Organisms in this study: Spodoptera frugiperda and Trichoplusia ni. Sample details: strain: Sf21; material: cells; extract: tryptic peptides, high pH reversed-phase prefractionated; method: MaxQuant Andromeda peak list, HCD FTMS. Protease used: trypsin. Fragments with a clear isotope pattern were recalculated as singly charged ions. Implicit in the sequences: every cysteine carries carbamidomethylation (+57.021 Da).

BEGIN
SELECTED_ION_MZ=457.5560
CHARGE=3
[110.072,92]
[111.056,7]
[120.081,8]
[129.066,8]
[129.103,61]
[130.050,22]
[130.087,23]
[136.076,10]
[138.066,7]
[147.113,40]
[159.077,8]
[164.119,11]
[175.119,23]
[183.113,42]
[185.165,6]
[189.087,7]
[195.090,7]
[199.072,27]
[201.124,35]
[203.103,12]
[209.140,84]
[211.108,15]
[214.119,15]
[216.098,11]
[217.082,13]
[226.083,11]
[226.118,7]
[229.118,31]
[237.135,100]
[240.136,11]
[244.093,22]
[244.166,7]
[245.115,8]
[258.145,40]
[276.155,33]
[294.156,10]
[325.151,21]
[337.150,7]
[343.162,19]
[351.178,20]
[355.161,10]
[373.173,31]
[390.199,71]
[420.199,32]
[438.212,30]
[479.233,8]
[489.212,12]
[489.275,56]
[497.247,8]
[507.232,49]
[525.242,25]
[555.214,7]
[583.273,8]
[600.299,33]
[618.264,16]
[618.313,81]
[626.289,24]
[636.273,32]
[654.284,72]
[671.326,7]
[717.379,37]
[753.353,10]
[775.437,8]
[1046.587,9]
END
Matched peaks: 147.11 = y1+ +K | 276.16 = y2+ +E | 390.20 = y3+ +N | 618.31 = y5+ +EV | 717.38 = y6+ +V | 237.14 = b2+ +HV | 294.16 = b3+ +G | 351.18 = b4+ +G | 438.21 = b5+ +S | 525.24 = b6+ +S | 654.28 = b7+ +E | 753.35 = b8+ +V | 129.10 = y1-H2O+ | 130.09 = y1-NH3+ | 258.15 = y2-H2O+ | 373.17 = y3-NH3+ | 600.30 = y5-H2O+ | 420.20 = b5-H2O+ | 507.23 = b6-H2O+ | 636.27 = b7-H2O+ | 209.14 = a2+ | 497.25 = a6+ | 626.29 = a7+ | 189.09 = int SE-CO | 199.07 = int SE-H2O | 201.12 = int EV-CO | 211.11 = int EV-H2O | 214.12 = int VN | 216.10 = int NE-CO | 217.08 = int SE | 226.08 = int NE-H2O | 229.12 = int EV | 244.09 = int NE | 325.15 = int EVN-H2O | 343.16 = int EVN | 110.07 = Imm-H
Leading candidate: HVGGSSEVEVNEK [99%]
Mods: none
Monoisotopic mass: 1369.6474 Da
Mass error: -0.9 ppm
Cleavages seen: 10 of 12
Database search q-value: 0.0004
Precursor neutral mass: 1369.646 Da
Peptide ends: one end was not made by the enzyme